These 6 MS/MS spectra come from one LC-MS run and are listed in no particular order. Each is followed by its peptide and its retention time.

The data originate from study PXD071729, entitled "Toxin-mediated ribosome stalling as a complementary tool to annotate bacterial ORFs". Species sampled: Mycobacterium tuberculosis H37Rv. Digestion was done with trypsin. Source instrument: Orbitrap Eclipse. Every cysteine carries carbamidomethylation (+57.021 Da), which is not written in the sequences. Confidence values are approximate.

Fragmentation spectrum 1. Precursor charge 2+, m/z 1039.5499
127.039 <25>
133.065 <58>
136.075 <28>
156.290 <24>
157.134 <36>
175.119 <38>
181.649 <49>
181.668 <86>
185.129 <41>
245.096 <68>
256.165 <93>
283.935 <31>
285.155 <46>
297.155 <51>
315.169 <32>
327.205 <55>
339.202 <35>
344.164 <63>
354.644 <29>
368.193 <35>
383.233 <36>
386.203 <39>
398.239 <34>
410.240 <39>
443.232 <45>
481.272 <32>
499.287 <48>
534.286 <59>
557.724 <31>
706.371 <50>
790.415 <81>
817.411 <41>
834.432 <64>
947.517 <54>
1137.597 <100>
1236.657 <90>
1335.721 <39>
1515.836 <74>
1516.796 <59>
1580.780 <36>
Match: ALAAATPM(ox)VVW(kyn)LQTASTQAK
Conf.: 90%
Annotated peaks: 157.134 -> a2, 185.129 -> b2, 245.096 -> internal-PM(ox), 256.165 -> b3, 327.205 -> b4, 344.164 -> internal-PM(ox)V, 398.239 -> b5, 443.232 -> internal-PM(ox)VV, 481.272 -> b6-H2O, 499.287 -> b6, 534.286 -> y5, 706.371 -> y7, 790.415 -> y14^2, 817.411 -> y8-NH3, 834.432 -> y8, 947.517 -> y9, 1137.597 -> y10, 1236.657 -> y11, 1335.721 -> y12
Eluted at 91.9 min

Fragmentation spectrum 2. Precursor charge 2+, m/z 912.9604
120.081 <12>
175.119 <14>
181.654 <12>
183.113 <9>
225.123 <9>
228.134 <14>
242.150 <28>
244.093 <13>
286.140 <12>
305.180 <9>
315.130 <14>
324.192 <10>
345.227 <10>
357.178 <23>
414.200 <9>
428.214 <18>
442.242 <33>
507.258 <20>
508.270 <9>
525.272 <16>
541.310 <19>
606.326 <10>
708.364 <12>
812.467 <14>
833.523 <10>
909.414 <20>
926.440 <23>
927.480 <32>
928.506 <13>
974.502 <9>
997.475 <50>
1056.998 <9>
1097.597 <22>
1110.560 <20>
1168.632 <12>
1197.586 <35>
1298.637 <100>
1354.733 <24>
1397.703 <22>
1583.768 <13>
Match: IQDAVTSLAW(diox)YAELGR
Conf.: 90%
Annotated peaks: 175.119 -> y1, 225.123 -> b2-NH3, 242.150 -> b2, 244.093 -> internal-QD, 286.140 -> internal-DAV, 315.130 -> internal-QDA, 345.227 -> y3, 357.178 -> b3, 414.200 -> internal-QDAV, 428.214 -> b4, 708.364 -> y6, 909.414 -> y7-NH3, 926.440 -> y7, 997.475 -> y8, 1110.560 -> y9, 1197.586 -> y10, 1298.637 -> y11, 1397.703 -> y12, 1583.768 -> y14
Eluted at 102.1 min

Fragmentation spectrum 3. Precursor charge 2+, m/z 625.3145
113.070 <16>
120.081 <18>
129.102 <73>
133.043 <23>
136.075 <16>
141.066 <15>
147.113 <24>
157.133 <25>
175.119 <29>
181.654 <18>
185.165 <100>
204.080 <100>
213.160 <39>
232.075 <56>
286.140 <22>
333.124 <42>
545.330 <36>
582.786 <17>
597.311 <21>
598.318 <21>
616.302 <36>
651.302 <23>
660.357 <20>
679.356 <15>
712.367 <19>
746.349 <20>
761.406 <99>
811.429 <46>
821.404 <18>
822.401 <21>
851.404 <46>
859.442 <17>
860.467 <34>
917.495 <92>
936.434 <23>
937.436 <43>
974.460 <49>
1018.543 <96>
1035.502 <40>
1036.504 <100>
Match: CATGVTDGDLLK
Conf.: 90%
Annotated peaks: 129.102 -> y1-H2O, 133.043 -> a1, 147.113 -> y1, 204.080 -> a2, 232.075 -> b2, 286.140 -> internal-GDL, 333.124 -> b3, 545.330 -> y5, 616.302 -> precursor-H2O^2, 660.357 -> y6, 761.406 -> y7, 860.467 -> y8, 917.495 -> y9, 1018.543 -> y10
Eluted at 61.2 min

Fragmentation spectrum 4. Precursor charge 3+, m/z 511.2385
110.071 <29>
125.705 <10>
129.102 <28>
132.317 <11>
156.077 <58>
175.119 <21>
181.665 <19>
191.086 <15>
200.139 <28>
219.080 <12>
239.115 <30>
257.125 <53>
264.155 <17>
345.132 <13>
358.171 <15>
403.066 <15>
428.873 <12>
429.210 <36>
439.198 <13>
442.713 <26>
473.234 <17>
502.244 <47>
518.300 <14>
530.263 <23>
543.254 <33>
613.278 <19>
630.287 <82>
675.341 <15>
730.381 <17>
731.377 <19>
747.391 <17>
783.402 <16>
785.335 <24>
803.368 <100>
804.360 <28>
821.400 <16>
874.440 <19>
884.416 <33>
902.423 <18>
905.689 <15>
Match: SKGEAGTGDVSNATTH
Conf.: 98%
Annotated peaks: 110.071 -> Imm-H, 156.077 -> y1, 239.115 -> y2-H2O, 257.125 -> y2, 358.171 -> y3, 429.210 -> y4, 442.713 -> b10-H2O^2, 473.234 -> b5, 530.263 -> b6, 543.254 -> y5, 630.287 -> y6, 785.335 -> b9-H2O, 884.416 -> b10-H2O, 902.423 -> b10
Eluted at 23.9 min

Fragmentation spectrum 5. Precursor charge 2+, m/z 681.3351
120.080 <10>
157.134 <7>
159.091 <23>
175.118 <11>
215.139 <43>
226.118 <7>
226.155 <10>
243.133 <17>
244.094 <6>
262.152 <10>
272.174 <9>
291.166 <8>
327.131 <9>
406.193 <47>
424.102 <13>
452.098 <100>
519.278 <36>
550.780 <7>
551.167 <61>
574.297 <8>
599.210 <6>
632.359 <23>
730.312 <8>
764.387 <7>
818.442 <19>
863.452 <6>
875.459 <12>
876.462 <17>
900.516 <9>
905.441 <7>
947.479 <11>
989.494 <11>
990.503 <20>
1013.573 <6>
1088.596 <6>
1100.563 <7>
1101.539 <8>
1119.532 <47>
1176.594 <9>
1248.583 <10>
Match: LEGDEWIIN(deam)GSK
Conf.: 99%
Annotated peaks: 159.091 -> Imm-W, 215.139 -> a2, 243.133 -> b2, 291.166 -> y3, 406.193 -> y4, 519.278 -> y5, 632.359 -> y6, 730.312 -> b6, 818.442 -> y7, 947.479 -> y8, 1119.532 -> y10, 1248.583 -> y11
Eluted at 79.9 min

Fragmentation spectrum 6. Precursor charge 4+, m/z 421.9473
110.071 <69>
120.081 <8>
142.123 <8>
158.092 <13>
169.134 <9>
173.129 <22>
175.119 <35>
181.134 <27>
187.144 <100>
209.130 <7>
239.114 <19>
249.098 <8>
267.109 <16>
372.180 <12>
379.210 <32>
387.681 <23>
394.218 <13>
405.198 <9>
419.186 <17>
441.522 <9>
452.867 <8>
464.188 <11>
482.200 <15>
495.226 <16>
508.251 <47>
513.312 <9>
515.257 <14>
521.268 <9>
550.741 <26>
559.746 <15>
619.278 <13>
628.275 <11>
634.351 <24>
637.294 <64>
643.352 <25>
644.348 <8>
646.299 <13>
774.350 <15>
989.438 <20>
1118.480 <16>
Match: TINTHEGGTHEEGFR
Conf.: 99%
Annotated peaks: 110.071 -> Imm-H, 120.081 -> Imm-F, 158.092 -> y1-NH3, 175.119 -> y1, 187.144 -> a2, 239.114 -> internal-TH, 249.098 -> internal-HE-H2O, 267.109 -> internal-HE, 379.210 -> y3, 387.681 -> y6^2, 419.186 -> y11^3, 452.867 -> y12^3, 482.200 -> internal-NTHE, 495.226 -> y9^2, 508.251 -> y4, 550.741 -> y10-H2O^2, 559.746 -> y10^2, 619.278 -> y5-H2O, 628.275 -> y11^2, 637.294 -> y5, 774.350 -> y6, 989.438 -> y9, 1118.480 -> y10
Eluted at 33.6 min